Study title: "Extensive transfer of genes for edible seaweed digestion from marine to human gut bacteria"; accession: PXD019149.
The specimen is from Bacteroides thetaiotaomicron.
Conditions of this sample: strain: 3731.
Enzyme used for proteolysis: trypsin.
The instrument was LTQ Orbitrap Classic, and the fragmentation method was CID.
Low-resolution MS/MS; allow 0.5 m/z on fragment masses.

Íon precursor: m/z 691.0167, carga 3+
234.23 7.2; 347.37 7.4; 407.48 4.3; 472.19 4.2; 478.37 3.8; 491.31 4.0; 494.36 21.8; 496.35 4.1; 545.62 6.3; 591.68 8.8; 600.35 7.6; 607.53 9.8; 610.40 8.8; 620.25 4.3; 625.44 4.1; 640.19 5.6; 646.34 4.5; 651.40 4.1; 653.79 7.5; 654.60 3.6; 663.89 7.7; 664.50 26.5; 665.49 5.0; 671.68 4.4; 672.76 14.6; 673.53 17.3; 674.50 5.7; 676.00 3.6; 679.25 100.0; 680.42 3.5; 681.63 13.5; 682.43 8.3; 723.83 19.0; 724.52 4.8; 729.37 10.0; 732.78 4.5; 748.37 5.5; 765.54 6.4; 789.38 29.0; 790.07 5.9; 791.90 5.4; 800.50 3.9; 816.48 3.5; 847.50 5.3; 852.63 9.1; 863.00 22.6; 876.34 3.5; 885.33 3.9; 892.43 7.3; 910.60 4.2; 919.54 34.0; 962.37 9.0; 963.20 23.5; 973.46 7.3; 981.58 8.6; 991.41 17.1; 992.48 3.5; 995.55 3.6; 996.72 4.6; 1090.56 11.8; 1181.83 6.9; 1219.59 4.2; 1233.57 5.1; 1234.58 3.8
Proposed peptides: {"WDAVGAEYVVESTGLFLSK": 0.99}
Calculated mass: 2070.0310 Da | Mass error: -1.3 ppm | Protein match: Glyceraldehyde-3-phosphate dehydrogenase (gapA, A0A0N7IAN3) | Protein positions: 86-104 | Organism: Bacteroides thetaiotaomicron | Observed mass: 2070.028 Da | Stretches of unproven order: W1-V4, G5-A6
Matched peaks: 919.54 b17++ | 789.38 b15++ | 664.50 y6+ | 963.20 b18++ | 863.00 b16++ | 494.36 y4+ | 723.83 b14-H2O++ | 991.41 b9+ | 1090.56 b10+ | 729.37 b7+ | 607.53 y5+ | 852.63 y8+ | 610.40 b11++ | 981.58 y9+ | 600.35 b6+ | 347.37 y3+ | 892.43 b8+ | 973.46 b9-H2O+ | 234.23 y2+ | 765.54 y7+ | 665.49 y6+ M+1 | 472.19 b4+ | 1219.59 b11+ | 910.60 b17-H2O++ | 496.35 b9++ | 491.31 y9++ | 800.50 y15++ | 992.48 b9+ M+1